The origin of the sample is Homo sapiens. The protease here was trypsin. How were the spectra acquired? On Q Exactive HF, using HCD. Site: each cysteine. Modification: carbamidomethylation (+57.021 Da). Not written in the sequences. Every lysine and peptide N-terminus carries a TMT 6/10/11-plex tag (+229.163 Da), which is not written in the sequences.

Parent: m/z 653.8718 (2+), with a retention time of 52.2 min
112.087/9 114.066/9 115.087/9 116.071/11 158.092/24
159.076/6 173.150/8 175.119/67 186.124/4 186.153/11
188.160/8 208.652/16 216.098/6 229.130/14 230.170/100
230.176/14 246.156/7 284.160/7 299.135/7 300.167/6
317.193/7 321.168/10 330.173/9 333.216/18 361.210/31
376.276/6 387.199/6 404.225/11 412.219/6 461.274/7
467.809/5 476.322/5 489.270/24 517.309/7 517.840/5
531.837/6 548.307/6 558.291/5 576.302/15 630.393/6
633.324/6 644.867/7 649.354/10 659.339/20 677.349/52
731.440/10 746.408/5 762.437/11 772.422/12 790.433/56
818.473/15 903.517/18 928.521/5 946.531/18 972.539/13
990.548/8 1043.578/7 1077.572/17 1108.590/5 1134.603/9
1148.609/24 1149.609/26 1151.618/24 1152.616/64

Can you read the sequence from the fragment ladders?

The precursor ion (m/z 653.8718, charge 2+) has a neutral mass of 1305.729 Da.

From the C-terminus, the y series, with water plus one proton (19.018) as its origin:
y1 175.119: +156.101 = R
y2 246.156: +71.037 = A
y3 317.193: +71.037 = A
y4 404.225: +87.032 = S
y5 517.309: +113.084 = L/I
y6 630.393: +113.084 = L/I
y7 731.440: +101.047 = T
y8 818.473: +87.033 = S
y9 946.531: +128.058 = Q
From the final y ion to the full peptide (MH+): 360.21 = M with the terminal +229.16

The b series goes from the N-terminus, and its starting value is a proton (1.007):
b1 361.210: +360.203 = M with the terminal +229.16
b2 489.270: +128.060 = Q
b3 576.302: +87.032 = S
b4 677.349: +101.047 = T
b5 790.433: +113.084 = L/I
b6 903.517: +113.084 = L/I
b7 990.548: +87.031 = S
MH+ minus water minus the last b ion: 298.18 = residues left unassigned

The peptide in the match is MQSTLISAAR, at 1305.728 Da by calculation. The ladders do not distinguish L from I.

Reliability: firm
Matched peaks: y1 = 175.12 | y2 = 246.16 | y3 = 317.19 | y4 = 404.23 | y5 = 517.31 | y6 = 630.39 | y7 = 731.44 | y8 = 818.47 | y9 = 946.53 | b1 = 361.21 | b2 = 489.27 | b3 = 576.30 | b4 = 677.35 | b5 = 790.43 | b6 = 903.52 | b7 = 990.55 | y1-NH3 = 158.09 | y2-NH3 = 229.13 | y3-NH3 = 300.17 | y4-NH3 = 387.20 | y9-H2O = 928.52 | b3-H2O = 558.29 | b4-H2O = 659.34 | b5-H2O = 772.42 | b7-H2O = 972.54 | b8-H2O = 1043.58 | a1 = 333.22 | a2 = 461.27 | a3 = 548.31 | a4 = 649.35 | a5 = 762.44 | prec-H2O^2 = 644.87 | SA internal = 159.08 | QS internal = 216.10 | imm. R-NH3 = 112.09 | whole tag = 230.17